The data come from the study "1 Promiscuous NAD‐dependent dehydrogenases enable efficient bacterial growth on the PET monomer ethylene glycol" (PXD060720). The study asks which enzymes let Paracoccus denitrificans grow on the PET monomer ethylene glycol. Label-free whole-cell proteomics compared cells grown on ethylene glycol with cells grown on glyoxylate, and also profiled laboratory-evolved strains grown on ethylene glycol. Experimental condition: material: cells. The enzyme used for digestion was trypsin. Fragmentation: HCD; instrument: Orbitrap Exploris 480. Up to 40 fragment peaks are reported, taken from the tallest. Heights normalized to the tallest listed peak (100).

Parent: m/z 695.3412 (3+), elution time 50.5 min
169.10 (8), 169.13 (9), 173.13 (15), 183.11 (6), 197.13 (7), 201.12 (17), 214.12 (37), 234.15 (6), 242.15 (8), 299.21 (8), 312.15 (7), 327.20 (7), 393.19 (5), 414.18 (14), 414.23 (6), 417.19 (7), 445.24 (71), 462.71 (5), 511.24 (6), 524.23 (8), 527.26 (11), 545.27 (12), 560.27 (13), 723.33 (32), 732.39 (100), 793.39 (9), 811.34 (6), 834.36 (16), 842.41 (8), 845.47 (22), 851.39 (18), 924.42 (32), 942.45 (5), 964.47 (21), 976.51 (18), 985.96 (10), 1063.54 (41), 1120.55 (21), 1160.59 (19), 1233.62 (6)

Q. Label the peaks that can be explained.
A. [(234.15, "y2"), (445.24, "y4"), (560.27, "y5"), (723.33, "y6"), (851.39, "y7"), (964.47, "y8"), (1063.54, "y9"), (1160.59, "y10"), (842.41, "y15++"), (942.45, "y17++"), (985.96, "y18++"), (201.12, "b2"), (793.39, "b8"), (924.42, "b9"), (462.71, "b9++"), (511.24, "b10++"), (1120.55, "b11"), (214.12, "y4-H2O++"), (834.36, "y7-NH3"), (417.19, "y7-H2O++"), (183.11, "b2-H2O"), (312.15, "b3-H2O"), (173.13, "a2"), (169.10, "internal-AP"), (169.13, "internal-PV-CO"), (197.13, "internal-PV"), (242.15, "internal-LQ"), (393.19, "internal-APSH"), (524.23, "internal-PSHAM")]

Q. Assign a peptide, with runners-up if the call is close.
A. LSEAPSHAMPVLQYDPNSK
How sure: confident, 99%
Runners-up: none
Likely co-fragmented peptide: AAALSMIPTSTGAAK (2+), giving b4 327.20, b5 414.23, b6 545.27, y8 732.39, y9 845.47, y10 976.51